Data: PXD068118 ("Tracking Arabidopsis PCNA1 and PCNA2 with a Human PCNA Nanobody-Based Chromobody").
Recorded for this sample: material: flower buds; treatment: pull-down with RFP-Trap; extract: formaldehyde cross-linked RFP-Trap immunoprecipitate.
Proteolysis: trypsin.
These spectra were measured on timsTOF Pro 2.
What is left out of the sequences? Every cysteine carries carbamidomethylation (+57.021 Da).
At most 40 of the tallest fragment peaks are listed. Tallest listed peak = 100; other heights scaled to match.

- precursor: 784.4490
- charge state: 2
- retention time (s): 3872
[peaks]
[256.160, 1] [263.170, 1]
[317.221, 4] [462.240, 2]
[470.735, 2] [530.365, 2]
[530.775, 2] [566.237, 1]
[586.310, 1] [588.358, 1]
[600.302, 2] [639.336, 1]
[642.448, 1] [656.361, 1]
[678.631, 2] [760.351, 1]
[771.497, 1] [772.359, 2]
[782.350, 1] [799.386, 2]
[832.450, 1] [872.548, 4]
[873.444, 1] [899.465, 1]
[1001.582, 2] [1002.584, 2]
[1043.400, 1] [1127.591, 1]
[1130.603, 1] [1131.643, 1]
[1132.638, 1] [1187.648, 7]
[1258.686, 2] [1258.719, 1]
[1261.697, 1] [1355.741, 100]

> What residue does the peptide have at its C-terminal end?
K (lysine).

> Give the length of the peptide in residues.
The peptide is 15 residues long.

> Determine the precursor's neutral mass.
1566.883 Da, found by subtracting 1.00728 from the m/z and multiplying the difference by 2.

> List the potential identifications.
LVPAGEETELLVGLK
Assignment confidence: almost certain

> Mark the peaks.
317.221 [y3+], 642.448 [y6+], 771.497 [y7+], 872.548 [y8+], 1001.582 [y9+], 1187.648 [y11+], 1258.686 [y12+], 1355.741 [y13+]

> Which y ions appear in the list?
y3, y6, y7, y8, y9, y11, y12 and y13.